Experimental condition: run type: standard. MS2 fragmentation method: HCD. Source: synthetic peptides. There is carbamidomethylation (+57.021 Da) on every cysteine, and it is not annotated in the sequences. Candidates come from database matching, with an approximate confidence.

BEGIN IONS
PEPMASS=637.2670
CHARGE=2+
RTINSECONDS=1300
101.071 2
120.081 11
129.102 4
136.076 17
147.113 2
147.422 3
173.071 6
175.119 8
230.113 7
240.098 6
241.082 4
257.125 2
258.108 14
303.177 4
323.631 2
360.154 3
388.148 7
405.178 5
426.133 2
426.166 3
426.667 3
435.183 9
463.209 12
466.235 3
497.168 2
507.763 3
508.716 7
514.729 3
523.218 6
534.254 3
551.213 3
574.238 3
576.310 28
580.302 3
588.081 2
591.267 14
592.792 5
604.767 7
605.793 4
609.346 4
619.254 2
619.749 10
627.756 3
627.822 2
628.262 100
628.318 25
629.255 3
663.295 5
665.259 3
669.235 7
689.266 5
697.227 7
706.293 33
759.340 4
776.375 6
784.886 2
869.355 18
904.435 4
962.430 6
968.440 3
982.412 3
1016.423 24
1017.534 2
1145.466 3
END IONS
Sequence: QEFYDQCQR
Match probability: 99%
Modifications: only the fixed ones; Molecular formula: C53H76N16O19S; Mass error: +0.1 ppm; Share of listed intensity explained: 63%; Residues the ladder does not order: none
Assignments:
y1: 175.119
y2: 303.177
y3: 463.209
y4: 591.267
y5: 706.293
y6: 869.355
y6²⁺: 435.183
y7: 1016.423
y7²⁺: 508.716
y8: 1145.466
b2: 258.108
b3: 405.178
y4-NH3: 574.238
y5-NH3: 689.266
y6-NH3²⁺: 426.667
b2-H2O: 240.098
b2-NH3: 241.082
b3-NH3: 388.148
b4-NH3: 551.213
b5-H2O: 665.259
a1: 101.071
a2: 230.113
precursor-H2O²⁺: 628.262
internal FYD: 426.166
immonium F: 120.081
immonium Y: 136.076